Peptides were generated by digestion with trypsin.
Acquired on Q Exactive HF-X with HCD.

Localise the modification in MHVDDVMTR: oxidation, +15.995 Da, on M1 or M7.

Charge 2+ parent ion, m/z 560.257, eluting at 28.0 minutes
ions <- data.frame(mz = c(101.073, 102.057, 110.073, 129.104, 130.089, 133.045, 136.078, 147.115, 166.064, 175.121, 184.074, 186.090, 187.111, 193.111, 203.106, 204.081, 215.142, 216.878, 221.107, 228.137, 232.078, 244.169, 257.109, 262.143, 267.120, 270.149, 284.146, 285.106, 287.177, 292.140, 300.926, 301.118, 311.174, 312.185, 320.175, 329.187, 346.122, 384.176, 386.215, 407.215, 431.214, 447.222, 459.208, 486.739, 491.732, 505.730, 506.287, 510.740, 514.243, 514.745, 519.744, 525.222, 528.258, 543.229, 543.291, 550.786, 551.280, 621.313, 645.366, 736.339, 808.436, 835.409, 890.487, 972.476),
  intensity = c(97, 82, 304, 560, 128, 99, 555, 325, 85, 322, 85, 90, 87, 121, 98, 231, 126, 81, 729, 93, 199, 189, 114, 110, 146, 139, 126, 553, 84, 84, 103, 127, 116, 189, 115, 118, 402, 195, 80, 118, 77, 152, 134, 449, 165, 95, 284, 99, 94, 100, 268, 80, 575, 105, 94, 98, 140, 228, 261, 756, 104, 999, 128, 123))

A fit to b2 at 285.106, y6 at 736.339 and y7 at 835.409 is obtained with M1 and not with M7. The peptide is M(ox)HVDDVMTR; the site is M1.

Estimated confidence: near certain
Assigned peaks:
835.409	y7
736.339	y6
221.107	b2-CH4SO
528.258	precursor-CH4SO 2+
285.106	b2
486.739	y8 2+
175.121	y1
110.073	Imm-H
506.287	y4
621.313	y5
384.176	b3
972.476	y8
407.215	y3
320.175	b3-CH4SO
257.109	a2